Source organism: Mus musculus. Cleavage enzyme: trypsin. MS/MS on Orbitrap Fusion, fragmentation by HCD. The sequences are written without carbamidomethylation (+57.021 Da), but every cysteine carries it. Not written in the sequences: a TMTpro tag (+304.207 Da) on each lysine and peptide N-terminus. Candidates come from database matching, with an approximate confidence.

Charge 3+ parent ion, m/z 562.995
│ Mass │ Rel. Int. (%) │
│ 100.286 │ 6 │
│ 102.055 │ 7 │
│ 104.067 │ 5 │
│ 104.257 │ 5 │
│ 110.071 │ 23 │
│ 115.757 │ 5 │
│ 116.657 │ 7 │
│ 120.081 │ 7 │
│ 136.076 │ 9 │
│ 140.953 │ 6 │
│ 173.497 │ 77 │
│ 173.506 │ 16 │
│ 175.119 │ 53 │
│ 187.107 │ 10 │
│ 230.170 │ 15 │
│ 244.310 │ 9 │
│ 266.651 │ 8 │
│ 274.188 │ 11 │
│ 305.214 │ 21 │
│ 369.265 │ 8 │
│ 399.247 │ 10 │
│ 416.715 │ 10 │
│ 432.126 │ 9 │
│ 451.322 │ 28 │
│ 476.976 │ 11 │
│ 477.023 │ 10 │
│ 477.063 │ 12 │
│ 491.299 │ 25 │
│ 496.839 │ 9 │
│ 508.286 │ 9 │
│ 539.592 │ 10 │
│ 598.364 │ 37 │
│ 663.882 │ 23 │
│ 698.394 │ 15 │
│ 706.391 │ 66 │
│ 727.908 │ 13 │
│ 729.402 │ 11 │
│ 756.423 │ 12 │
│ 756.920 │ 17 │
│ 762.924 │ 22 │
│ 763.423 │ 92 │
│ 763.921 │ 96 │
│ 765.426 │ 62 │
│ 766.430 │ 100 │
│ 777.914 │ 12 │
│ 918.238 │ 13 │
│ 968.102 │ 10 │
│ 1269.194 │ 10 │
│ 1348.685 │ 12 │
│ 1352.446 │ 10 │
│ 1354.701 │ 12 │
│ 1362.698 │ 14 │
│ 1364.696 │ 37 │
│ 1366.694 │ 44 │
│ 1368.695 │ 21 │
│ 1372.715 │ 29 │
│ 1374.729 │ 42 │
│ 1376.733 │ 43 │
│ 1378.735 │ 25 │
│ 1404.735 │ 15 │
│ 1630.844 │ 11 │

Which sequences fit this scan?
EKDLTMSVR (prob. 95%)

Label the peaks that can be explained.
E immonium 102.055, y1 175.119, y2 274.188, tag ion 305.214, b3(2+) 491.299, b5(2+) 598.364, b6(2+) 663.882, b7-H2O(2+) 698.394, y6 706.391

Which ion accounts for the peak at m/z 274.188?
You are looking at y2 at m/z 274.188, which corresponds to the last 2 residues (VR), charge 1+.